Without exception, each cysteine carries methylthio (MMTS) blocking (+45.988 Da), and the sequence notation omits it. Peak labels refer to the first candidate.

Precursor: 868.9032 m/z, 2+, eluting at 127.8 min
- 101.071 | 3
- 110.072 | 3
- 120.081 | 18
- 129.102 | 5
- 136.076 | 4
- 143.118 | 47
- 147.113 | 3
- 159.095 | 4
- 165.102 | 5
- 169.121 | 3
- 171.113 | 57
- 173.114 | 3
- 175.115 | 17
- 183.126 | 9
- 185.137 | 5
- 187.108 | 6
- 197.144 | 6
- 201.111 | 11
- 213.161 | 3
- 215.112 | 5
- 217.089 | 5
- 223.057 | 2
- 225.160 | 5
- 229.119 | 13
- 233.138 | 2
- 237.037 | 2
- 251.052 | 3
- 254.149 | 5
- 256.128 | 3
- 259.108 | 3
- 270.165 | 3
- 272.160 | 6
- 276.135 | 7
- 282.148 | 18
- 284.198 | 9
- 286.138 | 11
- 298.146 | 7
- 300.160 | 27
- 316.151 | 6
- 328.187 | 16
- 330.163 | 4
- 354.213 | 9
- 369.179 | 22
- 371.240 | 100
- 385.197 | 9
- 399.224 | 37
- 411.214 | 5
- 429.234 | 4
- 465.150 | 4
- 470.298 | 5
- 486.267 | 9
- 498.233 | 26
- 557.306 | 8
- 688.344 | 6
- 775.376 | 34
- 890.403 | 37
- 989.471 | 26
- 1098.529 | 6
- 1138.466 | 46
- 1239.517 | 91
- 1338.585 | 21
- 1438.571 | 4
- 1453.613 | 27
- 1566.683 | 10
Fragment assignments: 371.240 [y(3)], 1239.517 [y(11)], 171.113 [b(2)], 143.118 [a(2)], 1138.466 [y(10)], 399.224 [b(4)], 890.403 [y(8)], 775.376 [y(7)], 1453.613 [y(13)], 989.471 [y(9)], 1338.585 [y(12)], 328.187 [VLD internal], 229.119 [LD internal], 1566.683 [y(14)], 486.267 [y(4)], 284.198 [b(3)], 354.213 [y(3)-NH3], 557.306 [y(5)], 688.344 [y(6)], 316.151 [DVT internal], 465.150 [DVTC internal], 429.234 [LDVT internal], 251.052 [TC internal], 213.161 [VL internal], 223.057 [TC-CO internal]
Matches:
1. AVLDVTCVDSMADPVR, probability 99%
Modified residues: only the fixed ones
Molecular formula: C71H121N19O25S3
Precursor mass error: -1.4 ppm
Share of listed intensity explained: 68%
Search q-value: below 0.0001
Neutral mass: 1735.792 Da
Order not shown by the fragments: A1-V2, P14-R16

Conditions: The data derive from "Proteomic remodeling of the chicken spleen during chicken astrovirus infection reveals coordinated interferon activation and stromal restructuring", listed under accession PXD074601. Organism(s): Gallus gallus. Experimental condition: strain: specific-pathogen-free White Leghorn; material: spleen; time: 4 days post-infection. Enzymatic digestion was performed using trypsin. The instrument in this experiment was Q Exactive.